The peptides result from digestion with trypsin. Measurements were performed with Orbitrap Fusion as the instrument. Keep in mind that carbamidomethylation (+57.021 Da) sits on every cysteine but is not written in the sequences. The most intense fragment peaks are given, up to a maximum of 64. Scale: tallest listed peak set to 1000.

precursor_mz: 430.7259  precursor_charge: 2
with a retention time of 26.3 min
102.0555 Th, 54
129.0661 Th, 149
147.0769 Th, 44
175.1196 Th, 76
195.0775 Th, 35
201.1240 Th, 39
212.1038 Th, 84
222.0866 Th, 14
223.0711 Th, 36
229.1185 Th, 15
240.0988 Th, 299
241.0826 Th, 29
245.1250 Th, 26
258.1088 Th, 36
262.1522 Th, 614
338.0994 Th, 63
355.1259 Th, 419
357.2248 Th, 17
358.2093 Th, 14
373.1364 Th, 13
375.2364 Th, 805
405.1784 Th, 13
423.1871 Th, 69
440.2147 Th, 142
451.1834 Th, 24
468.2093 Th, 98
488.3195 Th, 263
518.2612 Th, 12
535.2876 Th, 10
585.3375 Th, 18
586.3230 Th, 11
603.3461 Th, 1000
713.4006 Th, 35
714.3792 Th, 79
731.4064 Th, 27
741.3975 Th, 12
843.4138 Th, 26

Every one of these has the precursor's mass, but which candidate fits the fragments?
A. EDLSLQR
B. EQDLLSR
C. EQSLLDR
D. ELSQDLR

B
Series b and y, matched ions: 2 for A, 8 for B, 4 for C and 2 for D.

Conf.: firm
Fragment annotation:
y1 175.1196
y2 262.1522
y3 375.2364
y4 488.3195
y5 603.3461
y6 731.4064
b2 258.1088
b3 373.1364
y2-17 245.1250
y3-18 357.2248
y3-17 358.2093
y5-18 585.3375
y5-17 586.3230
y6-18 713.4006
y6-17 714.3792
b2-18 240.0988
b2-17 241.0826
b3-18 355.1259
b4-18 468.2093
a1 102.0555
LS internal 201.1240
DL internal 229.1185